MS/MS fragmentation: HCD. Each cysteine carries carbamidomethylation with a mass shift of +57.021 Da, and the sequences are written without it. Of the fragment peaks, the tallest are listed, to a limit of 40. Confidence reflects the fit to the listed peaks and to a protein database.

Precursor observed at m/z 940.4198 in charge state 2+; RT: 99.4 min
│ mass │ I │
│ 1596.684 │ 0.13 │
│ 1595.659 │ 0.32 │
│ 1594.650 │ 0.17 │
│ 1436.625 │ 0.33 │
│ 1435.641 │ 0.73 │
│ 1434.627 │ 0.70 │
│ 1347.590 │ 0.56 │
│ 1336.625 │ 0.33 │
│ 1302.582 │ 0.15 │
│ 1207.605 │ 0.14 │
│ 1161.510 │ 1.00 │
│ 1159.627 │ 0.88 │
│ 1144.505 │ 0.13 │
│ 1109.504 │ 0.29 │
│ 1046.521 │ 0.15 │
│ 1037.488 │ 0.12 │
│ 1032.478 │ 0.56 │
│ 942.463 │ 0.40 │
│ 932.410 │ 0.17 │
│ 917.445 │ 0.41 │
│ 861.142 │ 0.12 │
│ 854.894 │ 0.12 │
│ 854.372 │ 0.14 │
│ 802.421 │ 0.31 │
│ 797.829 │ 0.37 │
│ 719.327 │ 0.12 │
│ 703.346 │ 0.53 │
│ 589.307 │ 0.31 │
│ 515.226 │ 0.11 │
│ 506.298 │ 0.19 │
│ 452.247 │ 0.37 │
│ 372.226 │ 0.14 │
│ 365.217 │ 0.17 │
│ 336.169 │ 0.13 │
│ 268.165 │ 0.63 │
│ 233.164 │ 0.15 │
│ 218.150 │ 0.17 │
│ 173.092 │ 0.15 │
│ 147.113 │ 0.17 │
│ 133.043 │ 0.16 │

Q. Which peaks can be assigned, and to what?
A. 133.043 [Imm-C(cam)], 147.113 [y1], 173.092 [b2], 218.150 [y2], 268.165 [b3-H2O], 365.217 [y3], 452.247 [y4], 515.226 [b5-H2O], 589.307 [y5], 703.346 [y6], 797.829 [y13++], 802.421 [y7], 854.372 [y14++], 917.445 [y8], 1032.478 [y9], 1161.510 [y10], 1347.590 [y11], 1434.627 [y12], 1435.641 [y12 iso1], 1594.650 [y13], 1595.659 [y13 iso1]

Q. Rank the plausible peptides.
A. ATICSWEDDVNHSFAK (near certain, 99%)